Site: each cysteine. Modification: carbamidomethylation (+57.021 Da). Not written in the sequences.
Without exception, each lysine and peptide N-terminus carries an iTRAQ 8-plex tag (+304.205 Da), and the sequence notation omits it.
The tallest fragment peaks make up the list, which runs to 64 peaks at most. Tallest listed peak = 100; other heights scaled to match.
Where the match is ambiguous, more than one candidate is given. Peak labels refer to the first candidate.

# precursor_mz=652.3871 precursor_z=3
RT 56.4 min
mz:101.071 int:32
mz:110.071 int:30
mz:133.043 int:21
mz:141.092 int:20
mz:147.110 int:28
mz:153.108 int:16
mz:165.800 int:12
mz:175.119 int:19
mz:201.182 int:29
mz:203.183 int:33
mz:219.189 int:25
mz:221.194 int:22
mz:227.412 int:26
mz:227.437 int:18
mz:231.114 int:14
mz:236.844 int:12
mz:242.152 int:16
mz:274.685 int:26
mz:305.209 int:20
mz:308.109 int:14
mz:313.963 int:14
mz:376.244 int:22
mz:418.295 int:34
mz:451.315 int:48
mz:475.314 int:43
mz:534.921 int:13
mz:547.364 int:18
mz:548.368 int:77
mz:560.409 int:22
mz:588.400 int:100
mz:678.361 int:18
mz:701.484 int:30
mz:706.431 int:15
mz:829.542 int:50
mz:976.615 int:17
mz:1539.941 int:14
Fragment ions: 451.315 (y1) | 548.368 (y2) | 274.685 (y2²⁺) | 706.431 (y4) | 418.295 (b1) | 475.314 (b2) | 588.400 (b3) | 701.484 (b4) | 829.542 (b5) | 976.615 (b6) | 560.409 (a3) | 101.071 (Q immonium) | 133.043 (C(cam) immonium) | 305.209 (intact tag)
Plausible peptides:
#1 IGLIQFCLSAPK (99%)
Mods: only the fixed ones; Chemical formula: C76[13C]14H151N21[15N]2O22S; Calculated mass: 1954.1535 Da; Cleavages seen: 9 of 11; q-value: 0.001; Order taken from the database: C7-L8, S9-A10

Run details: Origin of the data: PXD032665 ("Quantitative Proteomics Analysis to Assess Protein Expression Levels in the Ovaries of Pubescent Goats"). The sample analysed here came from Capra hircus. The proteins were cleaved with trypsin. What were the spectra measured on? Q Exactive HF.